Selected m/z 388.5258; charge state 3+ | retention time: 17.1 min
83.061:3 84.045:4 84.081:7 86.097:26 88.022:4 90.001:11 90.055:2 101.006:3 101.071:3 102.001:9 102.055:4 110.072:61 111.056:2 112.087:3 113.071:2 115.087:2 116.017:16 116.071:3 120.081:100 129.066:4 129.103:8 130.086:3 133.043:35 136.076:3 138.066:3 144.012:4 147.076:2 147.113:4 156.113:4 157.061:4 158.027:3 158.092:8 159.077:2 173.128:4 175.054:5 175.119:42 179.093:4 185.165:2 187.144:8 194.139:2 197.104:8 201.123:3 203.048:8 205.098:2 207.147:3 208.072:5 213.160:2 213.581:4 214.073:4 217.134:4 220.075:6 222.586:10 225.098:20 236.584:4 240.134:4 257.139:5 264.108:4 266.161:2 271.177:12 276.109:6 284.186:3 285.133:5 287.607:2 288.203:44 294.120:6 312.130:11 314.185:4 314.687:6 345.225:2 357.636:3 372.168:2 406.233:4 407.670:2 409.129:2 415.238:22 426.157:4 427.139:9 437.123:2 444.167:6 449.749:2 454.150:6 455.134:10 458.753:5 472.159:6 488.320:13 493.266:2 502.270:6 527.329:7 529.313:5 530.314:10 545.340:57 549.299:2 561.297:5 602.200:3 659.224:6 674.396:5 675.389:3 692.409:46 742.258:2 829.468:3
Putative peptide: C(+57.02)SSHFGTVLR (99%)
Mods: carbamidomethylation on C1
Chemical formula: C49H78N16O15S
Calculated mass: 1162.5553 Da
Error: +0.2 ppm
Explained intensity: 69%
Backbone bonds with an ion: 9 of 9
From protein: Lactonizing lipase (MXAN_5522, Q1D108)
Residues: 270-279
Measured neutral mass: 1162.556 Da
Stretches of unproven order: none
Ion assignments:
86.097,imm L/I
110.072,imm H
112.087,imm R-NH3
120.081,imm F
133.043,a1
158.092,y1-NH3
159.077,internal-GT
173.128,internal-TV-CO
175.119,y1
185.165,internal-VL-CO
194.139,y3++
197.104,internal-SH-CO
201.123,internal-TV
205.098,internal-FG
213.160,internal-VL
220.075,a2
225.098,internal-SH
236.584,b4++
257.139,internal-HF-CO
271.177,y2-NH3
285.133,internal-HF
288.203,y2
294.120,internal-SSH-H2O
312.130,internal-SSH
372.168,internal-SHF
406.233,y7-H2O++
415.238,y7++
444.167,a4
449.749,y8-H2O++
454.150,b4-H2O
458.753,y8++
472.159,b4
488.320,y4
493.266,y9-H2O++
502.270,y9++
527.329,y5-H2O
545.340,y5
674.396,y6-H2O
675.389,y6-NH3
692.409,y6
829.468,y7

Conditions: Sampled organism(s): Myxococcus xanthus DK 1622. Enzyme used for proteolysis: trypsin. Acquisition instrument: Q Exactive.